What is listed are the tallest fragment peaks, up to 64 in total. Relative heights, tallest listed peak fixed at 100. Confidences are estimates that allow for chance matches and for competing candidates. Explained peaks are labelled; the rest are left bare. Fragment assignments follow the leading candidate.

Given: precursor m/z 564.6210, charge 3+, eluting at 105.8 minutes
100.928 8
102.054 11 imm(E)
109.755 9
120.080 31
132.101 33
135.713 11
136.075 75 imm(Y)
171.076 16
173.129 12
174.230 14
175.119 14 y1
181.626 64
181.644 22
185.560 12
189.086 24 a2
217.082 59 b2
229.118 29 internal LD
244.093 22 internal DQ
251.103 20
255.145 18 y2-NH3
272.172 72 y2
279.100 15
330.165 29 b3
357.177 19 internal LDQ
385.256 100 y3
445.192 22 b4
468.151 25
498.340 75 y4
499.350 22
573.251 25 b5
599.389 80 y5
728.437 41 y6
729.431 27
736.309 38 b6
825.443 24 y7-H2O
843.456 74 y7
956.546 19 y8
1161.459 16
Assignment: SELDQYLDETLLPR (confidence 0.99)
Chemical formula: C74H118N18O27
Theoretical neutral mass: 1690.8414 Da
Precursor mass error: -0.1 ppm
Explained intensity: 71%
Observed mass: 1690.841 Da

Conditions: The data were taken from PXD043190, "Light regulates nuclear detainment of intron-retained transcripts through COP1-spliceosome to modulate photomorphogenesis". Biological source: Arabidopsis thaliana. Recorded for this sample: genotype: DCS2 overexpression (YFP tag); treatment: immunoprecipitation bait DCS2 (YFP tag). Enzyme used for proteolysis: trypsin. Spectra were acquired by HCD fragmentation; the instrument was Orbitrap Fusion.